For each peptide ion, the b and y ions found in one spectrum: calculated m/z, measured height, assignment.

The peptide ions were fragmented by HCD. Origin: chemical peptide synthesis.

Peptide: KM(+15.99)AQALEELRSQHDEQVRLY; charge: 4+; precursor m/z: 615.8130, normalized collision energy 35
182.081 [76] y1+; 238.120 [10] b4++; 273.639 [8] b5++; 276.138 [22] b2+; 295.165 [12] y2+; 347.175 [7] b3+;
451.266 [36] y3+; 475.233 [18] b4+; 513.596 [7] b13+++; 515.271 [52] y12+++; 530.265 [42] y8++; 546.270 [78] b5+;
550.335 [58] y4+; 551.939 [34] b14+++; 558.285 [11] y13+++; 593.816 [6] b10++; 594.953 [16] b15+++; 601.299 [15] y14+++;
637.332 [8] b11++; 637.639 [4] b16+++; 637.810 [9] y10++; 638.994 [12] y15+++; 659.354 [16] b6+; 662.673 [12] y16+++;
678.393 [78] y5+; 701.361 [38] b12++; 705.359 [6] y17+++; 715.860 [17] y11++; 729.038 [16] y18+++; 760.390 [5] b19+++;
769.891 [4] b13++; 772.402 [47] y12++; 778.050 [6] y19+++; 788.397 [7] b7+; 807.436 [100] y6+; 836.924 [55] y13++;
901.445 [90] y14++; 917.440 [5] b8+; 922.463 [68] y7+; 957.987 [58] y15++; 993.506 [90] y16++; 1057.535 [19] y17++;
1059.522 [5] y8+; 1093.053 [7] y18++; 1274.612 [4] y10+

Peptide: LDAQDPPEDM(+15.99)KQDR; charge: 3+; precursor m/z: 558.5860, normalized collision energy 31
175.119 [5] y1+; 229.118 [17] b2+; 300.155 [5] b3+; 347.171 [2] y5++; 418.204 [2] y3+; 428.214 [2] b4+;
517.732 [7] y8++; 543.241 [4] b5+; 566.259 [100] y9++; 623.772 [11] y10++; 687.801 [3] y11++; 693.335 [3] y5+;
723.320 [12] y12++; 737.346 [2] b7+; 780.833 [7] y13++; 1034.457 [3] y8+; 1131.510 [3] y9+

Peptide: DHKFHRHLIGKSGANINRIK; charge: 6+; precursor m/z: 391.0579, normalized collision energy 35
147.113 [95] y1+; 253.093 [89] b2+; 260.197 [9] y2+; 265.674 [13] y4++; 322.216 [25] y5++; 357.858 [8] b8+++;
379.238 [21] y6++; 386.563 [12] y11+++; 411.212 [7] b6++; 414.756 [24] y7++; 416.298 [17] y3+; 424.258 [9] y12+++;
443.267 [31] y8++; 479.741 [18] b7++; 486.783 [31] y9++; 528.257 [9] b4+; 528.955 [7] b14+++; 530.341 [100] y4+;
536.283 [26] b8++; 579.341 [26] y11++; 621.336 [11] b10++; 643.425 [22] y5+; 757.468 [19] y6+; 972.559 [5] y9+

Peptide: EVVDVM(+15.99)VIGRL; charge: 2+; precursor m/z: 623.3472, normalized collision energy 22
132.102 [3] y1+; 229.118 [63] b2+; 288.203 [13] y2+; 328.187 [20] b3+; 345.224 [100] y3+; 352.710 [4] y6++;
402.244 [15] y7++; 443.214 [22] b4+; 458.309 [57] y4+; 459.758 [12] y8++; 509.292 [73] y9++; 542.282 [18] b5+;
557.377 [45] y5+; 557.800 [52] b10++; 558.826 [3] y10++; 689.317 [13] b6+; 704.412 [90] y6+; 788.386 [13] b7+;
803.481 [28] y7+; 901.470 [18] b8+; 918.508 [84] y8+; 958.491 [3] b9+; 1017.576 [66] y9+; 1114.593 [1] b10+

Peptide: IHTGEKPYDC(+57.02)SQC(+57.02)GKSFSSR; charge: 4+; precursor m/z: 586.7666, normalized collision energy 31
175.119 [7] y1+; 251.150 [71] b2+; 349.183 [7] y3+; 352.198 [8] b3+; 356.193 [3] y6++; 384.704 [2] y7++;
464.719 [7] y8++; 496.251 [10] y4+; 521.254 [3] b9++; 528.748 [2] y9++; 538.262 [7] b5+; 560.236 [19] y14+++;
572.264 [9] y10++; 583.283 [43] y5+; 602.935 [12] y15+++; 652.280 [21] y11++; 664.956 [21] y17+++; 665.961 [2] b17+++;
698.639 [100] y18+++; 709.793 [20] y12++; 711.378 [2] y6+; 744.325 [13] y19+++; 768.400 [11] y7+; 791.325 [18] y13++;
817.340 [2] b14++; 839.851 [54] y14++; 903.898 [3] y15++; 928.431 [6] y8+; 1303.552 [3] y11+

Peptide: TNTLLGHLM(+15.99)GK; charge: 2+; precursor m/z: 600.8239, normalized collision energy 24
147.113 [1] y1+; 204.134 [3] y2+; 216.098 [7] b2+; 317.146 [8] b3+; 351.170 [3] y3+; 386.213 [1] y7++;
430.230 [5] b4+; 442.755 [1] y8++; 464.254 [2] y4+; 493.279 [7] y9++; 543.314 [3] b5+; 550.300 [3] y10++;
600.335 [5] b6+; 601.313 [100] y5+; 658.334 [19] y6+; 737.394 [1] b7+; 771.418 [15] y7+; 850.478 [2] b8+;
884.502 [6] y8+; 985.550 [6] y9+; 997.514 [2] b9+; 1054.535 [1] b10+

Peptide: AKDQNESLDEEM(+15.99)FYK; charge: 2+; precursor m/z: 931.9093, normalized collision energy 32
147.113 [63] y1+; 200.139 [93] b2+; 310.176 [100] y2+; 315.166 [68] b3+; 443.225 [26] b4+; 457.245 [60] y3+;
557.268 [17] b5+; 565.752 [4] b10++; 604.280 [33] y4+; 630.273 [6] b11++; 686.310 [32] b6+; 703.791 [5] b12++;
733.323 [32] y5+; 862.365 [44] y6+; 886.427 [17] b8+; 896.391 [26] y14++; 977.392 [65] y7+; 1001.453 [38] b9+;
1090.476 [32] y8+; 1130.496 [16] b10+; 1177.508 [70] y9+; 1259.539 [22] b11+; 1306.551 [32] y10+; 1406.574 [13] b12+;
1420.594 [30] y11+; 1663.679 [18] y13+